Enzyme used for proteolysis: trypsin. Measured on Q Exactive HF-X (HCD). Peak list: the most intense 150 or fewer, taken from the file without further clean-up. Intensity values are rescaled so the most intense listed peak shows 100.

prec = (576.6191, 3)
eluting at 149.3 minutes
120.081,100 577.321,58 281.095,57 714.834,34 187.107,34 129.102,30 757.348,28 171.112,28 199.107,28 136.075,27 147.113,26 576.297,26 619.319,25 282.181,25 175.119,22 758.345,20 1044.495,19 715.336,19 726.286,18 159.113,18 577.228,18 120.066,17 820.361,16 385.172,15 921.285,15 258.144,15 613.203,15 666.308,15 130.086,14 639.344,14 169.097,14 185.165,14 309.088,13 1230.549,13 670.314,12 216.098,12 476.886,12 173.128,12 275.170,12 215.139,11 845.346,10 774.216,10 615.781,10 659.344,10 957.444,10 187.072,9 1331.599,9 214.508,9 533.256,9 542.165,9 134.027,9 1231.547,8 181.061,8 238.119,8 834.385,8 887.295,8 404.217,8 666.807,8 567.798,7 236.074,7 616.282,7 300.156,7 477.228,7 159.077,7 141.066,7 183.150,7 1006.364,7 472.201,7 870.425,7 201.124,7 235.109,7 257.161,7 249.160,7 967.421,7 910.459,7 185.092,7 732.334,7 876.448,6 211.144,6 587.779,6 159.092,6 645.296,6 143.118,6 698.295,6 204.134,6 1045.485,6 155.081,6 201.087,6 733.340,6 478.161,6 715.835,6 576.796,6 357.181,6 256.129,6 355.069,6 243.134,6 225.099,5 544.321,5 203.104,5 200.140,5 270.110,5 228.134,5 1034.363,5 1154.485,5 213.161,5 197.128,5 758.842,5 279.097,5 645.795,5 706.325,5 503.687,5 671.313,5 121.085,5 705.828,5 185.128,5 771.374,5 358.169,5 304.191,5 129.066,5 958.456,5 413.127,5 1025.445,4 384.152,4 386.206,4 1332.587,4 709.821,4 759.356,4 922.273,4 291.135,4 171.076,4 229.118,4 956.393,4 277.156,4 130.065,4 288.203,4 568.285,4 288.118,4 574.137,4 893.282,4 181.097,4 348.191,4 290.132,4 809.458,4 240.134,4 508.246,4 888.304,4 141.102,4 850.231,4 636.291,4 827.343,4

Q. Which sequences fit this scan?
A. VSLPTGESSISHEEQK
Chance of being right: 0.99

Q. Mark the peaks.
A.
m/z 147.113: y1
m/z 275.170: y2
m/z 404.217: y3
m/z 533.256: y4
m/z 670.314: y5
m/z 757.348: y6
m/z 870.425: y7
m/z 1044.495: y9
m/z 1230.549: y11
m/z 615.781: y11^2+
m/z 1331.599: y12
m/z 666.308: y12^2+
m/z 714.834: y13^2+
m/z 187.107: b2
m/z 129.102: y1-H2O
m/z 130.086: y1-NH3
m/z 257.161: y2-H2O
m/z 258.144: y2-NH3
m/z 386.206: y3-H2O
m/z 705.828: y13-H2O^2+
m/z 706.325: y13-NH3^2+
m/z 169.097: b2-H2O
m/z 282.181: b3-H2O
m/z 159.113: a2
m/z 238.119: PTG-H2O internal
m/z 256.129: PTG internal
m/z 270.110: TGE-H2O internal
m/z 288.118: TGE internal
m/z 385.172: PTGE internal
m/z 472.201: PTGES internal
m/z 616.282: y11^2+ iso1
m/z 666.807: y12^2+ iso1
m/z 671.313: y5 iso1
m/z 715.336: y13^2+ iso1
m/z 715.835: y13^2+ iso2
m/z 758.345: y6 iso1
m/z 1231.547: y11 iso1

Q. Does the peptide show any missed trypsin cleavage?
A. No missed cleavages.